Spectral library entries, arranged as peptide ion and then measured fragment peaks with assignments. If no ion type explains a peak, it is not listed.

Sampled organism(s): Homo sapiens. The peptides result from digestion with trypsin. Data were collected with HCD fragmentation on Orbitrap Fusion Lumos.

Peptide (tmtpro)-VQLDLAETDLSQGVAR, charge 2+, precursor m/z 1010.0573
175.119 19 y1; 246.156 4 y2;
305.214 18 whole tag; 376.288 26 a1;
402.245 8 y4; 404.283 66 b1;
513.277 4 y5-NH3; 530.304 5 y5;
532.341 33 b2; 617.336 8 y6;
617.431 4 a3; 645.426 17 b3;
713.395 3 y7-NH3; 730.420 100 y7;
760.453 52 b4; 845.446 5 y8;
873.536 22 b5; 944.574 17 b6;
946.494 32 y9; 1001.050 15 p-H2O++;
1073.615 11 b7; 1075.537 15 y10;
1146.574 29 y11; 1174.660 5 b8;
1241.648 3 y12-H2O; 1259.659 90 y12;
1289.691 22 b9; 1374.686 34 y13;
1402.777 4 b10; 1487.769 19 y14;
1597.815 9 y15-H2O; 1598.805 11 y15-NH3;
1615.827 39 y15
Conf.: 99%

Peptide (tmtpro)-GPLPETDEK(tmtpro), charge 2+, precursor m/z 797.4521
227.103 2 int(PE); 305.214 18 whole tag;
334.241 2 a1; 362.236 35 b1;
443.177 4 int(PETD); 451.320 23 y1;
459.289 3 b2; 502.764 2 y6-H2O++;
511.770 8 y6++; 544.378 39 a3;
562.353 3 y2-H2O; 568.312 2 y7++;
572.218 2 int(PETDE); 572.373 62 b3;
580.363 31 y2; 695.390 12 y3;
788.448 8 p-H2O++; 881.507 2 b6-H2O;
899.516 7 b6; 907.468 2 y5-H2O;
925.480 4 y5; 1004.523 5 y6-H2O;
1014.543 27 b7; 1022.533 100 y6;
1115.592 3 a8; 1135.614 4 y7;
1143.586 12 b8; 1214.656 2 y8-H2O;
1232.671 27 y8
Conf.: 98%

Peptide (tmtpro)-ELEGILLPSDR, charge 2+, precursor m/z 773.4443
158.092 5 y1-NH3; 175.119 100 y1;
273.119 5 y2-NH3; 290.146 4 y2;
300.119 6 int(PSD); 305.214 9 whole tag;
360.152 4 y3-NH3; 406.263 7 a1;
434.258 45 b1; 457.204 39 y4-NH3;
474.231 47 y4; 519.348 5 a2;
547.342 19 b2; 570.289 6 y5-NH3;
587.315 16 y5; 676.385 28 b3;
700.399 18 y6; 733.406 40 b4;
764.439 18 p-H2O++; 813.483 7 y7;
818.495 16 a5; 846.490 67 b5;
870.504 66 y8; 959.573 77 b6;
999.547 22 y9; 1072.657 48 b7;
1112.630 62 y10
Conf.: 99%

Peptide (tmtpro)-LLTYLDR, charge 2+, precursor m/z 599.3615
136.076 19 imm. Y; 158.092 9 y1-NH3;
175.119 100 y1; 273.119 13 y2-NH3;
290.146 6 y2; 305.215 14 whole tag;
386.203 7 y3-NH3; 390.304 11 a1;
403.230 5 y3; 418.299 24 b1;
531.383 16 b2; 590.356 7 p-H2O++;
614.421 11 b3-H2O; 632.431 31 b3;
667.341 7 y5; 767.499 5 a4;
777.483 9 b4-H2O; 780.424 14 y6;
795.494 27 b4; 1023.602 21 b6
Conf.: 99%